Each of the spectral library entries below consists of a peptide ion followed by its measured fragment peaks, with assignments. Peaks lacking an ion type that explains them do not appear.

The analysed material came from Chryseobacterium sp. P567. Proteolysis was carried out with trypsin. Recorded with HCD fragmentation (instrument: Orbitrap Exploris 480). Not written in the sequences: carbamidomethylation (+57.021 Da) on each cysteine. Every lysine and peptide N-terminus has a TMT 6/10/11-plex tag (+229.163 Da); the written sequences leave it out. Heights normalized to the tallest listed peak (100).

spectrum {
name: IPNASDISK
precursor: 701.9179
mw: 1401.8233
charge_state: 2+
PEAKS
212.1030, 6 int PN
230.1700, 85 intact tag
283.1399, 4 int PNA
315.2592, 49 a1
343.2542, 69 b1
376.2757, 11 y1
463.3077, 17 y2
485.1992, 7 int PNASD
530.7950, 7 y8++
554.3496, 2 b3
576.3915, 22 y3
597.3929, 2 a4
598.2820, 2 int PNASDI
625.3864, 3 b4
691.4182, 7 y4
692.9142, 2 prec-H2O++
693.4092, 4 prec-NH3++
778.4500, 10 y5
827.4442, 10 b6
849.4860, 9 y6
940.5280, 2 b7
946.5040, 2 y7-NH3
963.5293, 6 y7
1027.5625, 1 b8
1042.5730, 4 y8-H2O
1043.5608, 3 y8-NH3
1060.5824, 100 y8
}
Confidence: 99%

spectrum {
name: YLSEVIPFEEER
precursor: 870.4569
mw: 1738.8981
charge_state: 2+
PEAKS
112.0867, 5 imm. R-NH3
136.0757, 3 imm. Y
158.0923, 8 y1-NH3
175.1189, 57 y1
217.1336, 9 int PF-CO
230.1701, 81 intact tag
241.0818, 3 int EE-H2O
245.1282, 12 int PF
259.0930, 4 int EE
277.1182, 3 int FE
287.1349, 6 y2-NH3
304.1615, 51 y2
365.2386, 32 a1
374.1710, 14 int PFE
393.2336, 70 b1
429.2330, 3 int LSEV
433.2041, 22 y3
478.3230, 10 a2
503.2136, 12 int PFEE
506.3172, 35 b2
562.2460, 3 y4
565.3541, 4 a3
593.3506, 16 b3
632.2579, 9 int PFEEE
694.3967, 11 a4
704.3835, 5 b4-H2O
722.3920, 76 b4
789.3398, 25 y6-NH3
793.4647, 13 a5
806.3666, 62 y6
821.4592, 100 b5
861.4493, 12 prec-H2O++
906.5491, 5 a6
919.4531, 21 y7
934.5431, 86 b6
1018.5187, 27 y8
1129.5514, 3 y9-H2O
1147.5632, 15 y9
1178.6643, 4 b8
1234.5942, 58 y10
1307.7032, 5 b9
1347.6783, 56 y11
1436.7548, 6 b10
}
Confidence: 99%